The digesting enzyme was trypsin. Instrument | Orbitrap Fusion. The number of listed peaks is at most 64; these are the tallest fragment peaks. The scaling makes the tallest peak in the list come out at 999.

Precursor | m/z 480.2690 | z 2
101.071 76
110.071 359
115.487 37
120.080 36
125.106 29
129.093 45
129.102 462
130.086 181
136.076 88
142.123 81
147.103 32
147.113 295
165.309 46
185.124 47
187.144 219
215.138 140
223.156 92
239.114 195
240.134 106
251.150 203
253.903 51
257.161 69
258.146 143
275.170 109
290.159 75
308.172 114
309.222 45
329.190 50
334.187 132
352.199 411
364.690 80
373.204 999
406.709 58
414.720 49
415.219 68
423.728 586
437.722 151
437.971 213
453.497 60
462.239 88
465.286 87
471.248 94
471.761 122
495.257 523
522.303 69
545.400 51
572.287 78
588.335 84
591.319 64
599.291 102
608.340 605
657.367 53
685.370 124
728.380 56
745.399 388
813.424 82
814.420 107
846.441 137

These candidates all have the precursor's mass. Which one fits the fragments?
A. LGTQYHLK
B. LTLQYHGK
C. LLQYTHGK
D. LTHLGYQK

LTHLGYQK, listed as D.

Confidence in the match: secure
Peak assignments:
imm(Q): 101.07
imm(H): 110.07
y1-H2O: 129.10
y1-NH3: 130.09
imm(Y): 136.08
y1: 147.11
a2: 187.14
b2: 215.14
internal-HL-CO: 223.16
internal-TH: 239.11
internal-HL: 251.15
y2-H2O: 257.16
y2-NH3: 258.15
y2: 275.17
internal-HLG: 308.17
b3-H2O: 334.19
b3: 352.20
y6-NH3 2+: 364.69
y6 2+: 373.20
y7-H2O 2+: 414.72
y7-NH3 2+: 415.22
y7 2+: 423.73
b4: 465.29
parent-NH3 2+: 471.76
y4: 495.26
b5: 522.30
y5-NH3: 591.32
y5: 608.34
b6: 685.37
y6-NH3: 728.38
y6: 745.40
b7: 813.42
y7: 846.44